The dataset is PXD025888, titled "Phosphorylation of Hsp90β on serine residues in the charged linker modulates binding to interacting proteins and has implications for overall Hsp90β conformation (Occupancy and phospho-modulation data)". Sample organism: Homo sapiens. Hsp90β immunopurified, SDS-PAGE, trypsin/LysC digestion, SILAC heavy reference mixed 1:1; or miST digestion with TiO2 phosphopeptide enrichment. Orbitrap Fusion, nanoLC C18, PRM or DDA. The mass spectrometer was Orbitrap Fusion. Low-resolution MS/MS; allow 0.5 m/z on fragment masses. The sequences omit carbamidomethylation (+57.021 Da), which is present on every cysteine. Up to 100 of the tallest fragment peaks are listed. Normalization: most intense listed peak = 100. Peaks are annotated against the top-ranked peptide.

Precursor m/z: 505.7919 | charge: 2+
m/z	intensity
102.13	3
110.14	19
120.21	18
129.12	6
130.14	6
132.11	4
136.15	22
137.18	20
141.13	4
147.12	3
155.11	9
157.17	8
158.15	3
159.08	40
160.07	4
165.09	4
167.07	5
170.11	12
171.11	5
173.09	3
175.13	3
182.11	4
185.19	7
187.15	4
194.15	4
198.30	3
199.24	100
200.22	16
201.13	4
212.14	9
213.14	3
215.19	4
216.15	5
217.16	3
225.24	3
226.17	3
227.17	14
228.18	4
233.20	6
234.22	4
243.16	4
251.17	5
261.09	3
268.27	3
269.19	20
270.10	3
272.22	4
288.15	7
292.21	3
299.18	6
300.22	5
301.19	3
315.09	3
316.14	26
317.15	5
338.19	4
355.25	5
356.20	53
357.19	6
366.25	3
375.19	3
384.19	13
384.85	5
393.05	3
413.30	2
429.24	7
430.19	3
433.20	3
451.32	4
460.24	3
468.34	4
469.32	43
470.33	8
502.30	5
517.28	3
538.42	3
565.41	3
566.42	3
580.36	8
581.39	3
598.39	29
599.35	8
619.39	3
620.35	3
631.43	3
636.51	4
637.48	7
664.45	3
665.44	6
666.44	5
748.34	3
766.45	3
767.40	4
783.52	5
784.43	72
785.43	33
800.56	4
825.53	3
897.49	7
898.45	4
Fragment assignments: 155.11 y1; 212.14 y2; 269.19 y3; 356.20 y4; 469.32 y5; 598.39 y6; 784.43 y7; 897.49 y8; 227.17 b2; 413.30 b3; 194.15 y2-H2O; 251.17 y3-H2O; 338.19 y4-H2O; 451.32 y5-H2O; 580.36 y6-H2O; 766.45 y7-H2O; 767.40 y7-NH3; 637.48 b5-H2O; 199.24 a2; 159.08 W immonium; 357.19 y4 isotope; 470.33 y5 isotope; 599.35 y6 isotope; 785.43 y7 isotope; 898.45 y8 isotope
Rank 1: LIWEISGGK[Label:13C(6)15N(2)] (almost certain)
Chemical formula: C41[13C]6H75N9[15N]2O13; Explained intensity: 55%; Source protein: Zinc finger CCCH domain-containing protein 11A (ZC3H11A, O75152); Residues: 776-784; Precursor neutral mass: 1009.569 Da